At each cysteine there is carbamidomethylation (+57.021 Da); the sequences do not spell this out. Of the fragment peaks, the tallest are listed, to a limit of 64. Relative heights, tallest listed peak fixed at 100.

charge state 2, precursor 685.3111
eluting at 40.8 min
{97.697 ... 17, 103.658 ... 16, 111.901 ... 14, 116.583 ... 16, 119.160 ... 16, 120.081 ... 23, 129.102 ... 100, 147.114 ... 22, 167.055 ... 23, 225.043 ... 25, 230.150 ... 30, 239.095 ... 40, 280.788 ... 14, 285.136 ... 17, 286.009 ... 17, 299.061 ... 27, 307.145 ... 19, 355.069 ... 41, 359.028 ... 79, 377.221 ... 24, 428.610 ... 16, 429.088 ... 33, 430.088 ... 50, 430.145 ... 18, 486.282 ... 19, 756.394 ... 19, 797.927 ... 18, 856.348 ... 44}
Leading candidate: TKFHAGCNFCK [very high]
Modifications: only the fixed ones
Molecular formula: C59H88N18O16S2
Mass error: +0.7 ppm
Explained intensity: 33%
Cleavages seen: 5 of 10
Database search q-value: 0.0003
Precursor neutral mass: 1368.608 Da
Ion assignments:
120.08 Imm-F
129.10 y1-H2O
147.11 y1
230.15 b2
307.15 y2
377.22 b3
856.35 y7

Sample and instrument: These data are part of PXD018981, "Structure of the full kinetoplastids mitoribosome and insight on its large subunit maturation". Species in the dataset: Leishmania tarentolae and Trypanosoma cruzi cruzi. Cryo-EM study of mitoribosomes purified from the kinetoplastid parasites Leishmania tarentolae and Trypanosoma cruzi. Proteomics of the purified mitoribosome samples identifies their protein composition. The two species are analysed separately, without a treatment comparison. The digesting enzyme was trypsin. Measured on Q Exactive.